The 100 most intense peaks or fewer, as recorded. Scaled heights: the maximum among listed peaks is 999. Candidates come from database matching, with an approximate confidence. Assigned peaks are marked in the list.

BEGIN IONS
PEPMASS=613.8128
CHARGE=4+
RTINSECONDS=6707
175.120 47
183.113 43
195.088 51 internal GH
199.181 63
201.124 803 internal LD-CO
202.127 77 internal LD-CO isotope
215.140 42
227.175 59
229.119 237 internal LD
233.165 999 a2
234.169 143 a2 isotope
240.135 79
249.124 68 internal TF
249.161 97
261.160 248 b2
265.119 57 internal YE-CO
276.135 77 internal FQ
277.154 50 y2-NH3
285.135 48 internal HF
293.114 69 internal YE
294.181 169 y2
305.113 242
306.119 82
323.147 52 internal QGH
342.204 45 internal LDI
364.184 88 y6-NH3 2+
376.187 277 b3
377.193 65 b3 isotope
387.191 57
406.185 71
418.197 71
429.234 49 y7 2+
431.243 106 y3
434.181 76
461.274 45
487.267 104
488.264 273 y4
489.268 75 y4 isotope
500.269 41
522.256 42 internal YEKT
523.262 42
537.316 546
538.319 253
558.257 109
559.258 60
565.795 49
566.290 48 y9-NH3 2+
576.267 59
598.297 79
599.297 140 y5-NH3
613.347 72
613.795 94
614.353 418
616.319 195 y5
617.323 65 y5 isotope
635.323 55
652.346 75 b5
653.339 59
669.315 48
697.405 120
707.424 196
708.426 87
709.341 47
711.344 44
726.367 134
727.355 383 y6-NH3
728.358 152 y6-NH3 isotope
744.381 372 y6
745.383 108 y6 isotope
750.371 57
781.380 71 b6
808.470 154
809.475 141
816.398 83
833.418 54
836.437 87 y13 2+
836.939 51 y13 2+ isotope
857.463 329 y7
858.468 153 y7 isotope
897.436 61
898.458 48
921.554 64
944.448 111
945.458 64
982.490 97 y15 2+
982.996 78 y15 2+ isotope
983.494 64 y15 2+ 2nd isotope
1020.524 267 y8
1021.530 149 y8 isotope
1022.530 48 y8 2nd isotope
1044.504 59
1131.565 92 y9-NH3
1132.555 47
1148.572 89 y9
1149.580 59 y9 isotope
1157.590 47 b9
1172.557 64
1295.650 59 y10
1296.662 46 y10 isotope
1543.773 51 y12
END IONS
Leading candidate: FLDIYEKTFFQYLQQGHFK (99%)
Chemical formula: C120H166N26O30
Matched intensity: 61%
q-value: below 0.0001
Precursor neutral mass: 2451.222 Da
Order not shown by the fragments: F1-L2, T8-F9, F18-K19

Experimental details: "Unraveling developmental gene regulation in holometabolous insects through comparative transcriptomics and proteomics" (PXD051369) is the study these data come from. Material from Bombyx mori was analysed. Recorded for this sample: material: whole animal; time: pupa, day 3 post-pupation; stage: pupa. The protein sample was treated with trypsin for digestion. MS/MS on Orbitrap Exploris 480, fragmentation by HCD.